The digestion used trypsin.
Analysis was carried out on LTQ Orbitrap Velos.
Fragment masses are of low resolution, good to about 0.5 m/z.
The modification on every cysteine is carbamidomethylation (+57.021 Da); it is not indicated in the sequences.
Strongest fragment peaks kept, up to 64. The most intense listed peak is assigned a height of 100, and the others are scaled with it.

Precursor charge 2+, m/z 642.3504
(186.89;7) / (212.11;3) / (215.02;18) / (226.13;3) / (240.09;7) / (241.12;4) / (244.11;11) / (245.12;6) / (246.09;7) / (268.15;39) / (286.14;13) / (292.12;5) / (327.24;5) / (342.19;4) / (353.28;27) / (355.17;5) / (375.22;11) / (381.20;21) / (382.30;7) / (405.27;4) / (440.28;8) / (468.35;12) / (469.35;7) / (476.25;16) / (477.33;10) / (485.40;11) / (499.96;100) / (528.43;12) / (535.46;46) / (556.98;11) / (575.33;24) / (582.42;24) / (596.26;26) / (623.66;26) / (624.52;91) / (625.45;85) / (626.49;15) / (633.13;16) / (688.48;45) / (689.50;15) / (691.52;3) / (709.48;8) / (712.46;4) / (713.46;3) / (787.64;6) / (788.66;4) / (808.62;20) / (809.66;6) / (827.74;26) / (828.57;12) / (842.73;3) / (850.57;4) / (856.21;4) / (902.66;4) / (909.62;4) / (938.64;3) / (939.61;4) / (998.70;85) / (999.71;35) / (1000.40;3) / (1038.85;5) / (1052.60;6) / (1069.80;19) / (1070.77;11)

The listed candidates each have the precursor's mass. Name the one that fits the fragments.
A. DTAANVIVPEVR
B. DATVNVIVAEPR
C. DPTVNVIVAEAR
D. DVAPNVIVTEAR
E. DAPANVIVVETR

The answer is DVAPNVIVTEAR, option D.

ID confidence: 0.99
Annotation:
| m/z | ion |
|---|---|
| 215.02 | b_2 |
| 246.09 | y_2 |
| 268.15 | b_3-H2O |
| 286.14 | b_3 |
| 355.17 | a_4 |
| 375.22 | y_3 |
| 476.25 | y_4 |
| 499.96 | y_9++ |
| 535.46 | y_10++ |
| 575.33 | y_5 |
| 596.26 | b_6 |
| 633.13 | prec-H2O++ |
| 688.48 | y_6 |
| 689.50 | y_6 M+1 |
| 691.52 | b_7-H2O |
| 709.48 | b_7 |
| 787.64 | y_7 |
| 788.66 | y_7 M+1 |
| 808.62 | b_8 |
| 809.66 | b_8 M+1 |
| 909.62 | b_9 |
| 998.70 | y_9 |
| 999.71 | y_9 M+1 |
| 1052.60 | y_10-NH3 |
| 1069.80 | y_10 |
| 1070.77 | y_10 M+1 |